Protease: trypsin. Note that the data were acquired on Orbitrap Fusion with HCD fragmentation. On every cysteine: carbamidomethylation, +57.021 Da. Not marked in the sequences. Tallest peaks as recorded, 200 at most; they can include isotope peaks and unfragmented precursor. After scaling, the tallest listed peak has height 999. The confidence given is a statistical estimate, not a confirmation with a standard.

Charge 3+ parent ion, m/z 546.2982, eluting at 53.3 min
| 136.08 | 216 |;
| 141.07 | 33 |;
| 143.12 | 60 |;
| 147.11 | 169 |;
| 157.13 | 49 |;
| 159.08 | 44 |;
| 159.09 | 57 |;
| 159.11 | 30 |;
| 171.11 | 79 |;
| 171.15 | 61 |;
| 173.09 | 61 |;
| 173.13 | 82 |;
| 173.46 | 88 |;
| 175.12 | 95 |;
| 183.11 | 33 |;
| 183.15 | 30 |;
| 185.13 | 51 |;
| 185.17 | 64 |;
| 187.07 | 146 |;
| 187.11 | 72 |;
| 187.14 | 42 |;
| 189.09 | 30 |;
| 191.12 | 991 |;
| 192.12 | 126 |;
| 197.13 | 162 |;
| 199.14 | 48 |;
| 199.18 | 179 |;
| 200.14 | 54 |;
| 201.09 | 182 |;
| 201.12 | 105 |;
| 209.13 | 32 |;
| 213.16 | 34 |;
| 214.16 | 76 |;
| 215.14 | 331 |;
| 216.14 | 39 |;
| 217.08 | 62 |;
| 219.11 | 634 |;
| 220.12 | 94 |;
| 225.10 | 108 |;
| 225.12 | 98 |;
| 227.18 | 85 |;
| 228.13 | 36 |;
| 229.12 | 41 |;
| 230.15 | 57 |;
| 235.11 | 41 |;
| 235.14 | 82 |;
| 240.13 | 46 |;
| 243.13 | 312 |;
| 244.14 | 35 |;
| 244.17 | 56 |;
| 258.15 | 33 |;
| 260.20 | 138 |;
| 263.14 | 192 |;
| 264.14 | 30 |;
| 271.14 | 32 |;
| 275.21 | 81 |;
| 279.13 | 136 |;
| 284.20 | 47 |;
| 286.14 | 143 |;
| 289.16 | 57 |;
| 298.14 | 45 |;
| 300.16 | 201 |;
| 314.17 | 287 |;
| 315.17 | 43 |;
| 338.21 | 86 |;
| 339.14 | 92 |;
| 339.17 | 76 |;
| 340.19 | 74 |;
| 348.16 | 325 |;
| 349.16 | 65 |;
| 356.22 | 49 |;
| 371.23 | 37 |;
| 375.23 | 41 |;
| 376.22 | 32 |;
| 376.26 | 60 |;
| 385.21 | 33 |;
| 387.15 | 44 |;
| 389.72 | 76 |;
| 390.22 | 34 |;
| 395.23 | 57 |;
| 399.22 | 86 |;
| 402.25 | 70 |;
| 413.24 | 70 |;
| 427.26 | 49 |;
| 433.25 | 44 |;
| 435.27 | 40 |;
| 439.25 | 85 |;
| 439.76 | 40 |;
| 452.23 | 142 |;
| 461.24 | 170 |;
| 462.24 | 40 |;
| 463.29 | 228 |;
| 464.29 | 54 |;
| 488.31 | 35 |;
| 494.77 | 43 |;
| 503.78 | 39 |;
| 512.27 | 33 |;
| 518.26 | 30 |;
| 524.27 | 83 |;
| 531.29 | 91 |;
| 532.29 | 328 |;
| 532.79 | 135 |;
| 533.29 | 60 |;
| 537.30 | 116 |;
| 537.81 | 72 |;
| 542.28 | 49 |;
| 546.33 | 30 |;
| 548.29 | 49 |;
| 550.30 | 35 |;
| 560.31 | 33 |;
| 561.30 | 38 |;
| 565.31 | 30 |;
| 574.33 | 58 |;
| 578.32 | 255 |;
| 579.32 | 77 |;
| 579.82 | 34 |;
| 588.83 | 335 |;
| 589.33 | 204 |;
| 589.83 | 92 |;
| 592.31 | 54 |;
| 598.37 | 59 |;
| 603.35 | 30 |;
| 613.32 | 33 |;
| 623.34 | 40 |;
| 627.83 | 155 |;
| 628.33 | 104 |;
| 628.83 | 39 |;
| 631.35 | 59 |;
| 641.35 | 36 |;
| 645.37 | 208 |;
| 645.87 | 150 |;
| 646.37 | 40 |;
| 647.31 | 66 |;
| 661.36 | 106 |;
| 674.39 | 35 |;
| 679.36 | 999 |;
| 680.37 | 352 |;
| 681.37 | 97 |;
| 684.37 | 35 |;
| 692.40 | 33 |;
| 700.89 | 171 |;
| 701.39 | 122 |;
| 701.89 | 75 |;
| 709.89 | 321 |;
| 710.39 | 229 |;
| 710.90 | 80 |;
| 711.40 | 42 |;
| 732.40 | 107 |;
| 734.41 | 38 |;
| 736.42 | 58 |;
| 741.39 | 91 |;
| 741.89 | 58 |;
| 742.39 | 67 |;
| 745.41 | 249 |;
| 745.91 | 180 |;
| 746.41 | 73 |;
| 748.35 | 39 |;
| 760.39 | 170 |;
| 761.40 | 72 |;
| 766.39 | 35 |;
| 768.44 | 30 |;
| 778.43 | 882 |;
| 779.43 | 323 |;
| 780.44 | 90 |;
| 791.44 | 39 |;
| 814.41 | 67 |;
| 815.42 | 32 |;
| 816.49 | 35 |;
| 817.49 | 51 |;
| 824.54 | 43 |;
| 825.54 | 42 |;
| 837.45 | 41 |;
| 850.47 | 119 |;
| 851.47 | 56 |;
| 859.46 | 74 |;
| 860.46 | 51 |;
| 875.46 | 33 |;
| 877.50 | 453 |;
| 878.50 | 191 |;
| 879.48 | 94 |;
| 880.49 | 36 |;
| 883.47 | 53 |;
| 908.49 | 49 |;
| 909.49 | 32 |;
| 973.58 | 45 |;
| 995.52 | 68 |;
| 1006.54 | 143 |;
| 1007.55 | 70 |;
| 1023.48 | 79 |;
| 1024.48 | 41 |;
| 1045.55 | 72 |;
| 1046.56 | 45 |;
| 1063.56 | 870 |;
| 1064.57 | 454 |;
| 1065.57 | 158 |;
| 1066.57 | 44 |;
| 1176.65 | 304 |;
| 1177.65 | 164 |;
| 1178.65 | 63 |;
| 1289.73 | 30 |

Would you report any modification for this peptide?
Modified: yes (deamidation on N11).

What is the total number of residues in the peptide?
Its length is 15 residues.

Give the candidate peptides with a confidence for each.
  FAELLGEVVTN(deam)STKK, 0.99

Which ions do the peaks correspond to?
[(143.12, "internal LG-28"), (147.11, "y1"), (159.08, "internal GE-28"), (171.11, "internal LG"), (171.15, "internal VV-28"), (173.09, "internal AE-28"), (173.13, "internal VT-28"), (183.11, "internal VT-18"), (187.07, "internal GE"), (189.09, "internal ST"), (191.12, "a2"), (192.12, "a2 M+1"), (199.14, "internal VV"), (199.18, "internal LL-28"), (201.09, "internal AE"), (201.12, "internal VT"), (215.14, "internal EL-28"), (216.14, "internal EL-28 M+1"), (217.08, "internal TN(deam)"), (219.11, "b2"), (220.12, "b2 M+1"), (225.12, "internal EL-18"), (227.18, "internal LL"), (229.12, "internal EV"), (230.15, "internal TK"), (243.13, "internal EL"), (244.14, "internal EL M+1"), (275.21, "y2"), (284.20, "internal LLG"), (286.14, "internal GEV"), (300.16, "internal LGE"), (314.17, "internal AEL"), (315.17, "internal AEL M+1"), (338.21, "internal ELL-18"), (340.19, "y6^2"), (348.16, "b3"), (349.16, "b3 M+1"), (356.22, "internal ELL"), (376.26, "y3"), (385.21, "internal GEVV"), (389.72, "y7^2"), (390.22, "y7^2 M+1"), (399.22, "internal LGEV"), (413.24, "internal ELLG"), (427.26, "internal AELL"), (433.25, "a4"), (439.25, "y8^2"), (439.76, "y8^2 M+1"), (461.24, "b4"), (462.24, "b4 M+1"), (463.29, "y4"), (464.29, "y4 M+1"), (494.77, "y9-18^2"), (503.78, "y9^2"), (532.29, "y10^2"), (532.79, "y10^2 M+1"), (533.29, "y10^2 M+2"), (546.33, "a5"), (560.31, "y5-18"), (574.33, "b5"), (578.32, "y5"), (579.32, "y5 M+1"), (588.83, "y11^2"), (589.33, "y11^2 M+1"), (589.83, "y11^2 M+2"), (603.35, "a6"), (631.35, "b6"), (645.37, "y12^2"), (645.87, "y12^2 M+1"), (646.37, "y12^2 M+2"), (679.36, "y6"), (680.37, "y6 M+1"), (681.37, "y6 M+2"), (700.89, "y13-18^2"), (701.39, "y13-18^2 M+1"), (701.89, "y13-18^2 M+2"), (709.89, "y13^2"), (710.39, "y13^2 M+1"), (710.90, "y13^2 M+2"), (711.40, "y13^2 M+3"), (745.41, "y14^2"), (745.91, "y14^2 M+1"), (746.41, "y14^2 M+2"), (760.39, "b7"), (761.40, "b7 M+1"), (778.43, "y7"), (779.43, "y7 M+1"), (780.44, "y7 M+2"), (859.46, "b8"), (860.46, "b8 M+1"), (877.50, "y8"), (878.50, "y8 M+1"), (1006.54, "y9"), (1007.55, "y9 M+1"), (1045.55, "y10-18"), (1046.56, "y10-18 M+1"), (1063.56, "y10"), (1064.57, "y10 M+1"), (1065.57, "y10 M+2"), (1066.57, "y10 M+3"), (1176.65, "y11"), (1177.65, "y11 M+1"), (1178.65, "y11 M+2"), (1289.73, "y12")]

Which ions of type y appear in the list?
y1, y2, y3, y4, y5, y6, y7, y8, y9, y10, y11, y12, y13 and y14.

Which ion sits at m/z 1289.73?
The peak at m/z 1289.73 is y12: the last 12 residues (LLGEVVTNSTKK), charge 1+.